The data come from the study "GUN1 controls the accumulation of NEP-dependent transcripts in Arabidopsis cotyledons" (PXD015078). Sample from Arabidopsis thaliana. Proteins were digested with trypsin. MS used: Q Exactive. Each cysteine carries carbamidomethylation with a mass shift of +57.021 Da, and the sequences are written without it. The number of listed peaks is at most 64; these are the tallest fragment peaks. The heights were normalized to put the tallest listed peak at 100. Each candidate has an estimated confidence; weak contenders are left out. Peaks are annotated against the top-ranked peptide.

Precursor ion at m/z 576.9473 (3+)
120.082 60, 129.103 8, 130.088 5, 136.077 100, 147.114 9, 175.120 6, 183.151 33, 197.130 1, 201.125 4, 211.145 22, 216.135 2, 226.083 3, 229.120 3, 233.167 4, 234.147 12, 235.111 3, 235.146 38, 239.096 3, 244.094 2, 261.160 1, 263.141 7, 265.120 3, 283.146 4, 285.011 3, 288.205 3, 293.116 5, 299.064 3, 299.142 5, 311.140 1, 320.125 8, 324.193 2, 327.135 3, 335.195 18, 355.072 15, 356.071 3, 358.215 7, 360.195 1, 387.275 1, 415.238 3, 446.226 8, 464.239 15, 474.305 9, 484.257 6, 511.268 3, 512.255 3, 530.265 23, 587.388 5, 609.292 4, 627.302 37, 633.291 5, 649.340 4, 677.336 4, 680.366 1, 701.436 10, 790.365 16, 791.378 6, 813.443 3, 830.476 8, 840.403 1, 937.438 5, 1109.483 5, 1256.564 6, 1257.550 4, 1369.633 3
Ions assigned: y(1) at 147.114, y(2) at 234.147, y(3) at 335.195, y(4) at 464.239, y(5) at 627.302, y(6) at 790.365, y(7) at 937.438, y(9) at 1109.483, y(10) at 1256.564, y(11) at 1369.633, b(2) at 263.141, b(3) at 360.195, y(1)-H2O at 129.103, y(1)-NH3 at 130.088, y(2)-H2O at 216.135, y(4)-H2O at 446.226, y(5)-H2O at 609.292, a(2) at 235.146, internal PL-CO at 183.151, internal VP at 197.130, internal PL at 211.145, internal LF-CO at 233.167, internal LF at 261.160, internal YE-CO at 265.120, internal FY-CO at 283.146, internal YE at 293.116, internal YY-CO at 299.142, internal FY at 311.140, internal FGD at 320.125, internal YY at 327.135, internal PLF at 358.215, internal PLFG at 415.238, internal PLFGD at 530.265, internal PLFGDF at 677.336, F immonium at 120.082, Y immonium at 136.077
Candidate sequences:
#1 YVPLFGDFYYETSK [almost certain]
Theoretical neutral mass: 1727.8083 Da
Error: +6.8 ppm
Matched intensity: 80%
Bonds covered: 11 of 13
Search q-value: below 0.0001